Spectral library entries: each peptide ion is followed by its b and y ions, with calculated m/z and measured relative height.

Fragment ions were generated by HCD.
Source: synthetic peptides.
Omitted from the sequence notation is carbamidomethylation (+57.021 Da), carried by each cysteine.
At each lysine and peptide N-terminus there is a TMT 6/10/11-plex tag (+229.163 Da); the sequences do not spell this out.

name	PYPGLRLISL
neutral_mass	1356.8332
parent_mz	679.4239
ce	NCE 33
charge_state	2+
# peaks
	132.1019,90 [y1]
	219.1339,360 [y2]
	327.2230,30 [b1]
	332.2180,40 [y3]
	445.3021,30 [y4]
	457.2765,560 [b6 2+]
	490.2863,1000 [b2]
	513.8185,210 [b7 2+]
	570.3605,610 [b8 2+]
	601.4032,40 [y5]
	613.8766,440 [b9 2+]
	644.3605,150 [b4]
	757.4446,120 [b5]
	771.5087,50 [y7]
	868.5615,850 [y8]
	1031.6248,130 [y9]
END

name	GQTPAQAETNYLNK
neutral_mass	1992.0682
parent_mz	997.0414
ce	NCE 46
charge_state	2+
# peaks
	287.1917,700 [b1]
	376.2757,310 [y1]
	415.2502,1000 [b2]
	490.3187,240 [y2]
	516.2979,630 [b3]
	603.4027,130 [y3]
	684.3878,230 [b5]
	766.4661,70 [y4]
	812.4464,220 [b6]
	880.5090,30 [y5]
	883.4835,70 [b7]
	981.5566,20 [y6]
	1012.5261,50 [b8]
	1113.5737,20 [b9]
	1181.6364,10 [y8]
	1227.6167,20 [b10]
END

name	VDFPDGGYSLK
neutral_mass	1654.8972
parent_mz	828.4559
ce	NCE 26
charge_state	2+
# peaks
	329.2386,270 [b1]
	376.2757,250 [y1]
	444.2656,1000 [b2]
	489.3598,80 [y2]
	533.2925,30 [y8 2+]
	576.3918,110 [y3]
	591.3340,430 [b3]
	606.8267,20 [y9 2+]
	688.3867,30 [b4]
	739.4551,40 [y4]
	796.4766,40 [y5]
	803.4137,610 [b5]
	853.4981,670 [y6]
	860.4351,20 [b6]
	917.4566,30 [b7]
	968.5250,50 [y7]
	1065.5778,440 [y8]
	1080.5199,50 [b8]
	1167.5520,40 [b9]
	1212.6462,370 [y9]
	1280.6360,60 [b10]
	1327.6731,170 [y10]
END

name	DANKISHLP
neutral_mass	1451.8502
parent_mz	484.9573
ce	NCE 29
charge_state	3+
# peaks
	116.0706,180 [y1]
	229.1547,100 [y2]
	345.1971,50 [b1]
	444.2712,110 [b4 2+]
	500.8132,210 [b5 2+]
	544.3292,790 [b6 2+]
	566.3297,10 [y5]
	612.8587,1000 [b7 2+]
	669.4007,150 [b8 2+]
END

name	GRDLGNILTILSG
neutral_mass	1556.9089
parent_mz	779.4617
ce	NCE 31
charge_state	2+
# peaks
	163.0713,40 [y2]
	276.1554,70 [y3]
	421.7377,20 [b6 2+]
	478.2798,80 [b7 2+]
	534.8218,230 [b8 2+]
	558.3197,90 [b3]
	585.3456,900 [b9 2+]
	641.8876,1000 [b10 2+]
	698.4297,860 [b11 2+]
	741.9457,340 [b12 2+]
	842.4682,10 [b6]
	955.5522,30 [b7]
	1068.6364,50 [b8]
	1169.6840,60 [b9]
	1282.7681,50 [b10]
END

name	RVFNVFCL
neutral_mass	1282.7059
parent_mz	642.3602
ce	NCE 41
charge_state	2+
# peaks
	132.1019,90 [y1]
	292.1326,300 [y2]
	373.7292,1000 [b4 2+]
	386.2713,150 [b1]
	423.2634,330 [b5 2+]
	496.7976,100 [b6 2+]
	632.4081,120 [b3]
	746.4510,730 [b4]
	845.5195,310 [b5]
	992.5879,110 [b6]
END